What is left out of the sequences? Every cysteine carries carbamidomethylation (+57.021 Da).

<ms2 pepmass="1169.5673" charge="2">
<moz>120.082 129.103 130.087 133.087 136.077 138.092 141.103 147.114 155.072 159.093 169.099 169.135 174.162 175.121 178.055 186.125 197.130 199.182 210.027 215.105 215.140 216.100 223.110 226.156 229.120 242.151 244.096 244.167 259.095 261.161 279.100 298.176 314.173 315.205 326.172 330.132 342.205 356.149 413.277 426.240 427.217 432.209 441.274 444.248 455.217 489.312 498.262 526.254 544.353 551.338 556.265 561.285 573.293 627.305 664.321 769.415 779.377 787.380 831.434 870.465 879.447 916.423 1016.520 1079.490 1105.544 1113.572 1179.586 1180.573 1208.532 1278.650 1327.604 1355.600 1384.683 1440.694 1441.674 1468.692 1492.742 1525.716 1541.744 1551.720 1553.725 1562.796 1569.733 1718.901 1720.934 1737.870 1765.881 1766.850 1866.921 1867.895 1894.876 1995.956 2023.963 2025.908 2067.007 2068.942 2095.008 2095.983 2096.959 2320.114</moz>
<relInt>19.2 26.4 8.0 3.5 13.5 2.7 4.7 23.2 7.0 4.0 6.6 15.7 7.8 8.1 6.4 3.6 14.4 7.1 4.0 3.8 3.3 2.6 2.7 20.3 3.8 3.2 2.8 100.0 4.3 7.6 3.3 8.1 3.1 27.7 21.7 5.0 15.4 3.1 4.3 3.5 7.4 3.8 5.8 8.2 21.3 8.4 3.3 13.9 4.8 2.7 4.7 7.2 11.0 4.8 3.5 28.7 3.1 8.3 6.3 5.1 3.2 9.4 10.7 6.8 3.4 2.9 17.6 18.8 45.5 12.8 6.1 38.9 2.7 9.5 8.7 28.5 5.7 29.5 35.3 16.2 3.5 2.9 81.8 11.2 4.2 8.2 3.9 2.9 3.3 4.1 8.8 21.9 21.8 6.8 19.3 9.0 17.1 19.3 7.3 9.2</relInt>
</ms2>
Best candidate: SYGPRPEEYEFLTPVEEAPK
Confidence in the match: 0.99
Calculated mass: 2337.1165 Da
Precursor mass error: +1.5 ppm
Cleavages seen: 13 of 19
Protein's organism: Homo sapiens
Precursor neutral mass: 2337.120 Da
Order taken from the database: S1-R5, P6-E7, P14-V15
Fragment ions: 120.082: imm. F; 129.103: y(1)-H2O; 130.087: y(1)-NH3; 136.077: imm. Y; 141.103: int AP-CO; 147.114: y(1); 169.099: int AP; 169.135: int PV-CO; 197.130: int PV; 215.140: int LT; 223.110: a(2); 226.156: y(2)-H2O; 229.120: int VE; 244.167: y(2); 259.095: int EE; 261.161: int FL; 298.176: y(3)-NH3; 315.205: y(3); 326.172: int PVE; 330.132: int EEA; 356.149: int PEE; 426.240: y(4)-H2O; 427.217: y(4)-NH3; 444.248: y(4); 455.217: int PVEE; 526.254: int PVEEA; 556.265: y(5)-NH3; 561.285: b(5); 573.293: y(5); 769.415: y(7); 787.380: b(7); 870.465: y(8); 916.423: b(8); 1079.490: b(9); 1208.532: b(10); 1327.604: a(11); 1355.600: b(11); 1440.694: a(12); 1468.692: b(12); 1541.744: a(13); 1551.720: b(13)-H2O; 1569.733: b(13); 1995.956: a(17); 2023.963: b(17)

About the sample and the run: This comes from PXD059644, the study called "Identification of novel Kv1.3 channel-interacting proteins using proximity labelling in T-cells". Sample source (organism): Homo sapiens. Recorded for this sample: strain: Jurkat clone E6-1; material: cells; medium: RPMI-1640 with 10% FBS. Peptides were produced with trypsin as the protease. Acquisition instrument: Q Exactive. Multiply charged fragments may be listed at their singly charged m/z, since the data were charge-deconvoluted.